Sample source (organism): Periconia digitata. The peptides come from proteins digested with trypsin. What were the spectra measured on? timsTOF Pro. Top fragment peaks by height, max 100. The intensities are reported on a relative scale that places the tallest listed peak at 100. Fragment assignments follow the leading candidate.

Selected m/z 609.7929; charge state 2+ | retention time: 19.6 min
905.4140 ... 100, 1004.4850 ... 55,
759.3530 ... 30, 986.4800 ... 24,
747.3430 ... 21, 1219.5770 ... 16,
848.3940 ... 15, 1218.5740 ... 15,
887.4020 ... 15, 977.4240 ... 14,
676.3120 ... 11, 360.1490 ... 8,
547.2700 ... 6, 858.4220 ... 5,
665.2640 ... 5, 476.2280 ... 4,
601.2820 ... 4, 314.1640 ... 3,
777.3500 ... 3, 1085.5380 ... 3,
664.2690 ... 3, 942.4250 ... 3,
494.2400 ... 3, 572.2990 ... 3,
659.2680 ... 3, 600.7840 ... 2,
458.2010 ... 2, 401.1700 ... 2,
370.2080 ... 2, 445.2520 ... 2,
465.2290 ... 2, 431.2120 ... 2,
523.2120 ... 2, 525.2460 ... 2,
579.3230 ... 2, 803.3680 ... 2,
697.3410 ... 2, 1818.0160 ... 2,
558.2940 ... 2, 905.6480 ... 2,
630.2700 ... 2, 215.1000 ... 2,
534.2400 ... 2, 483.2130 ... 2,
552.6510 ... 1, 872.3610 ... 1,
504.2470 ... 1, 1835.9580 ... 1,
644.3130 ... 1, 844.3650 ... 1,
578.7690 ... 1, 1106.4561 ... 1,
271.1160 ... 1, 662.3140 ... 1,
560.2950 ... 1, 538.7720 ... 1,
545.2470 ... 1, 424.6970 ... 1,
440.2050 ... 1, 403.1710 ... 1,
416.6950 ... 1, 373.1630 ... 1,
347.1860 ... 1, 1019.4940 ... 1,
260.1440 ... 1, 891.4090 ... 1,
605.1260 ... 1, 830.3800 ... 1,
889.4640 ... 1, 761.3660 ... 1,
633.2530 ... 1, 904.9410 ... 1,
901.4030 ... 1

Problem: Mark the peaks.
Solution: 347.1860 y3 +AEK, 476.2280 y4 +E, 547.2700 y5 +A, 676.3120 y6 +E, 747.3430 y7 +A, 848.3940 y8 +T, 424.6970 y8(2+), 905.4140 y9 +G, 1004.4850 y10 +V, 215.1000 b2 +DV, 314.1640 b3 +V, 830.3800 y8-H2O, 887.4020 y9-H2O, 986.4800 y10-H2O, 494.2400 y10-NH3(2+), 1085.5380 y11-H2O, 600.7840 p-H2O(2+), 601.2820 p-NH3(2+), 1218.5740 p, 1219.5770 p isotope

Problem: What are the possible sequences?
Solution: DVVGTAEAEAEK
P(correct): 99%

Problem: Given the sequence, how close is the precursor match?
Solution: Theory gives m/z 609.7961; the error is then -5.2 ppm.

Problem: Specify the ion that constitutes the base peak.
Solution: Peak m/z 905.4140 -> y9: the last 9 residues (GTAEAEAEK), charge 1+.